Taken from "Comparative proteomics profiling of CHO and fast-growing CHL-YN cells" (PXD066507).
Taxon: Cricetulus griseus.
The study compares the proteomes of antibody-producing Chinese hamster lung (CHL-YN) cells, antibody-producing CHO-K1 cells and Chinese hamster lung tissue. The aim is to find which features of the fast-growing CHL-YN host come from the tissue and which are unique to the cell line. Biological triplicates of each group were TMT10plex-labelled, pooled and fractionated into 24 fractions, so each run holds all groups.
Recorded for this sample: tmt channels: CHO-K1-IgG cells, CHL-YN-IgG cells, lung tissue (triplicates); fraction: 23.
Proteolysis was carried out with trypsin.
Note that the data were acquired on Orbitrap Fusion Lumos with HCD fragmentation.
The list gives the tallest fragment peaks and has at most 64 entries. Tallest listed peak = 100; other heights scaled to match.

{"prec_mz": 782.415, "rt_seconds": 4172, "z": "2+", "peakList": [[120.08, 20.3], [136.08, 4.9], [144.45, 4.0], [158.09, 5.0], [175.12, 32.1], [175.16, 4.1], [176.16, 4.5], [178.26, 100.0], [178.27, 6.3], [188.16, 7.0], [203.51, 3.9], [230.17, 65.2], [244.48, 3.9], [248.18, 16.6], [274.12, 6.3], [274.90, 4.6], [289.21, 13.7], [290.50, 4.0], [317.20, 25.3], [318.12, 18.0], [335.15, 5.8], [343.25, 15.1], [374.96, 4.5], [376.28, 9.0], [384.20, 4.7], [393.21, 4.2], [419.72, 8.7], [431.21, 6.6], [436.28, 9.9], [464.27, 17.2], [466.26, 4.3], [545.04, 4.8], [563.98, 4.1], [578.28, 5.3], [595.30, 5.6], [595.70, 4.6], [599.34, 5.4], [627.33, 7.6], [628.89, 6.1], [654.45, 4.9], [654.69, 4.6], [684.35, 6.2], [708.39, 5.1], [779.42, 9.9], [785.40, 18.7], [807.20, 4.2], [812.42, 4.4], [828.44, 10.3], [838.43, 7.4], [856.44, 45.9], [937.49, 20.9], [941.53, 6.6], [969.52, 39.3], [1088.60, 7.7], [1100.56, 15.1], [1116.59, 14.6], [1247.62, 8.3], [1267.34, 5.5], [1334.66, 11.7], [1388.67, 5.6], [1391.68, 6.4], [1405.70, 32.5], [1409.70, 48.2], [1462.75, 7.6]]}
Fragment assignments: y1+ 175.12; y2+ 335.15; y4+ 595.30; y5+ 708.39; y6+ 779.42; y8+ 937.49; y9+ 1100.56; y10+ 1247.62; b1+ 317.20; b2+ 464.27; b3+ 627.33; b4+ 684.35; b5+ 785.40; b6+ 856.44; b7+ 969.52; b8+ 1116.59; y1-NH3+ 158.09; y2-NH3+ 318.12; y3-NH3+ 431.21; y4-NH3+ 578.28; b6-H2O+ 838.43; a1+ 289.21; a2+ 436.28; a3+ 599.34; a6+ 828.44; a7+ 941.53; a8+ 1088.60; internal LC(cam) 274.12; imm. F 120.08; imm. Y 136.08; cleaved tag 230.17
Putative peptide: (tmt)-SFYGTALFLC(cam)R (near certain, 99%)
Modifications: a TMT 6/10/11-plex tag on the N-terminus and carbamidomethylation on C10 | Elemental formula: C70[13C]4H111N16[15N]O18S | Monoisotopic mass: 1562.8118 Da | Intensity explained: 56% | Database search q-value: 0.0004 | Neutral mass: 1562.815 Da | Residues the ladder does not order: none